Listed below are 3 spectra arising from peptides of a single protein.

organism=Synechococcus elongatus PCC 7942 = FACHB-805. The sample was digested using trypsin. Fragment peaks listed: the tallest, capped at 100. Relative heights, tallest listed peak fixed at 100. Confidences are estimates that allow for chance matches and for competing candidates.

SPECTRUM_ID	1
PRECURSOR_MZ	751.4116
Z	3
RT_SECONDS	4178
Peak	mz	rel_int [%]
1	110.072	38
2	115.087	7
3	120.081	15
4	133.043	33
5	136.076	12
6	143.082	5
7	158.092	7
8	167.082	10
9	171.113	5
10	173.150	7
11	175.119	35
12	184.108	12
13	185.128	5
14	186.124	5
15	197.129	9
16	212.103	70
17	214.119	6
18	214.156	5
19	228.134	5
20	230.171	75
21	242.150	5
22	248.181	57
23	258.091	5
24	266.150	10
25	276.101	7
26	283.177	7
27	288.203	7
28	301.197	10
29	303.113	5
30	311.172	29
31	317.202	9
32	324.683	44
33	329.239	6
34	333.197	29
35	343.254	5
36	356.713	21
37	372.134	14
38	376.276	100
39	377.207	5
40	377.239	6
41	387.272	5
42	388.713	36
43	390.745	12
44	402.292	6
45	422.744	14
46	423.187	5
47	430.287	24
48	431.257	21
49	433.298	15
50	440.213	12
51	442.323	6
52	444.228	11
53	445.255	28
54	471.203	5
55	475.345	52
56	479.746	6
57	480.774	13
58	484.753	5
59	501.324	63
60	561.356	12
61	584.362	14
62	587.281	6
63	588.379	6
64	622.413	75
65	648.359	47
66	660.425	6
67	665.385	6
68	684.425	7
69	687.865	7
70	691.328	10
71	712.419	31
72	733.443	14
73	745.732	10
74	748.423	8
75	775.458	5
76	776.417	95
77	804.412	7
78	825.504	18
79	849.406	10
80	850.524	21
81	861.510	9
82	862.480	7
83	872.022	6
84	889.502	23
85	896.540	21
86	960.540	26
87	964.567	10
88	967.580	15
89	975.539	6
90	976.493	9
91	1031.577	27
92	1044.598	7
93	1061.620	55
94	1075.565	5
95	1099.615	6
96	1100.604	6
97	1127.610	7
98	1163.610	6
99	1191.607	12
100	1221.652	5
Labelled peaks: y1 +K(tmt) = 376.276 | y2 +V = 475.345 | y3 +F = 622.413 | y5 +VE = 850.524 | y6 +N = 964.567 | y7 +P = 1061.620 | y8 +C(cam) = 1221.652 | b1 +(tmt)-S = 317.202 | b2 +I = 430.287 | b3 +A = 501.324 | b4 +M(ox) = 648.359 | b5 +Q = 776.417 | b6 +I = 889.502 | b7 +A = 960.540 | b8 +A = 1031.577 | b9 +C(cam) = 1191.607 | y4-18 = 733.443 | y7-17 = 1044.598 | b4-64 = 584.362 | b5-64 = 712.419 | b6-64 = 825.504 | b7-64 = 896.540 | b8-64 = 967.580 | b9-64 = 1127.610 | a2 = 402.292 | a5 = 748.423 | a6 = 861.510 | a9 = 1163.610 | precursor-17^3+ = 745.732 | AAC(cam) internal = 303.113 | PNV internal = 311.172 | C(cam)PN internal = 372.134 | PNVE internal = 440.213 | C(cam)PNV internal = 471.203 | PNVEF internal = 587.281 | imm(F) = 120.081 | imm(C(cam)) = 133.043 | whole tag = 230.171
First choice: (tmt)-SIAM(ox)QIAAC(cam)PNVEFVK(tmt)
How sure: confident, 99%
Competing matches: none in contention

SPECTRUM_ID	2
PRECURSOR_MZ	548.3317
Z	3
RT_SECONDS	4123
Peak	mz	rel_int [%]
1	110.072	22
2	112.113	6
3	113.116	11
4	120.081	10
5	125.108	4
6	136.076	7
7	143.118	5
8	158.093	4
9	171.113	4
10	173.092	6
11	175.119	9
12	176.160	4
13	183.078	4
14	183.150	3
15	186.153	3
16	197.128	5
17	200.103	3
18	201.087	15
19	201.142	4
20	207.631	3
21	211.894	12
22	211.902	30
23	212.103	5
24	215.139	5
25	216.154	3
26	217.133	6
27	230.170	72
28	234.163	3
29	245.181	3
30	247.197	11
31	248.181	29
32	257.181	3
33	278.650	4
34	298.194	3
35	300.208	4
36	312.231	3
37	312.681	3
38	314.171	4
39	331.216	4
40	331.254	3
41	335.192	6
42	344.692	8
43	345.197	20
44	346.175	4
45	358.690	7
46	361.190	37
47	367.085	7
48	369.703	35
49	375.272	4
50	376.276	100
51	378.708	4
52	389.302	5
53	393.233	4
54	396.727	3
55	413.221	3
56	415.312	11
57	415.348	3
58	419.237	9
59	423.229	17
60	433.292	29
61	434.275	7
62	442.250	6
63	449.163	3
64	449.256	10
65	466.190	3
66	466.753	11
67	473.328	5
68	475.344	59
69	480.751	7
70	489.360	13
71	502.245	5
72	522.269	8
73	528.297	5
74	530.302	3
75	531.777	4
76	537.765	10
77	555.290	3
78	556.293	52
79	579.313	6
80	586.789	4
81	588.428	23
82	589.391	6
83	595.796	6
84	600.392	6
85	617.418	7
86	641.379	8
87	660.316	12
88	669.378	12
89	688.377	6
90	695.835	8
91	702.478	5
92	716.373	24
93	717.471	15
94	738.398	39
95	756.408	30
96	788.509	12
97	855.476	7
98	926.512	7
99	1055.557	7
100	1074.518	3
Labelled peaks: y1 +K(tmt) = 376.276 | y2 +V = 475.344 | y3 +L = 588.428 | y4 +E = 717.471 | y5 +A = 788.509 | b1 +(tmt)-D = 345.197 | b2 +P = 442.250 | b3 +N = 556.293 | b4 +I = 669.378 | b5 +S = 756.408 | b6 +V = 855.476 | b7 +A = 926.512 | b8 +E = 1055.557 | y10-17^2+ = 641.379 | b5-18 = 738.398 | a3 = 528.297 | AEL internal = 314.171 | whole tag = 230.170
First choice: (tmt)-DPNISVAELVK(tmt)
How sure: confident, 99%
Competing matches: none in contention

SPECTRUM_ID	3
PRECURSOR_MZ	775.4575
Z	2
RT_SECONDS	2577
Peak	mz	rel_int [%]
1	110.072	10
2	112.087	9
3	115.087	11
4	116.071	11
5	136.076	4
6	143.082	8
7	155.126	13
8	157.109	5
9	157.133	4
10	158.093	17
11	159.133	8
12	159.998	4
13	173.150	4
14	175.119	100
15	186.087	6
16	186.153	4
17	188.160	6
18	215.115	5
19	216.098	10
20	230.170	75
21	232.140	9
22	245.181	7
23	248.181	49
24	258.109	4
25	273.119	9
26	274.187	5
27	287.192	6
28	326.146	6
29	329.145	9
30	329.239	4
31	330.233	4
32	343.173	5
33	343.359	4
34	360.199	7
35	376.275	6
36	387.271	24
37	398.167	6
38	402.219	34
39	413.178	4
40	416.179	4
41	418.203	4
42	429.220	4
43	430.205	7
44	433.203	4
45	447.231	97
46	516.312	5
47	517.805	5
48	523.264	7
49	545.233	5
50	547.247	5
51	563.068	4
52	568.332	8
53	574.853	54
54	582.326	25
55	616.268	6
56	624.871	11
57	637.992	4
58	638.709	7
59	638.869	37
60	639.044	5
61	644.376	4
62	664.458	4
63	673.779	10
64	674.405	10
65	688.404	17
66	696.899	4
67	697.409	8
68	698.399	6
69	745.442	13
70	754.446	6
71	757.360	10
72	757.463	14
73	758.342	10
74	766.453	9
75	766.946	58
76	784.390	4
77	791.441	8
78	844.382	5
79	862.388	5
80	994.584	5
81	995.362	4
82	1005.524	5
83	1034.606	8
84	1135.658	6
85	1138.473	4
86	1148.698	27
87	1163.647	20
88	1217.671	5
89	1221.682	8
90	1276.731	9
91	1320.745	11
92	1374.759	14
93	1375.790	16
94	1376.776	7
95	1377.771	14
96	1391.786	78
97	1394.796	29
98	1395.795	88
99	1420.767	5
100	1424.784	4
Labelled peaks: y1 +R = 175.119 | y2 +V = 274.187 | y3 +L = 387.271 | y4 +E = 516.312 | y5 +Q = 644.376 | y6 +F = 791.441 | y7 +K(tmt) = 1148.698 | y7^2+ = 574.853 | b1 +(tmt)-G = 287.192 | b2 +D = 402.219 | b5 +K(tmt)FQ = 1034.606 | b5^2+ = 517.805 | b6 +E = 1163.647 | b6^2+ = 582.326 | b7 +L = 1276.731 | b7^2+ = 638.869 | b8 +V = 1375.790 | b8^2+ = 688.404 | y1-18 = 157.109 | y1-17 = 158.093 | a6 = 1135.658 | precursor-18^2+ = 766.453 | precursor-17^2+ = 766.946 | imm(R-17) = 112.087 | whole tag = 230.170
First choice: (tmt)-GDK(tmt)FQELVR
How sure: confident, 99%
Competing matches: none in contention

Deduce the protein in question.
Elongation factor Ts (tsf, Q31K58).

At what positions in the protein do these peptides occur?
GDKFQELVR (88-96), SIAMQIAACPNVEFVK (97-112), DPNISVAELVK (167-177).

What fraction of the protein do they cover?
36/221 residues (16%).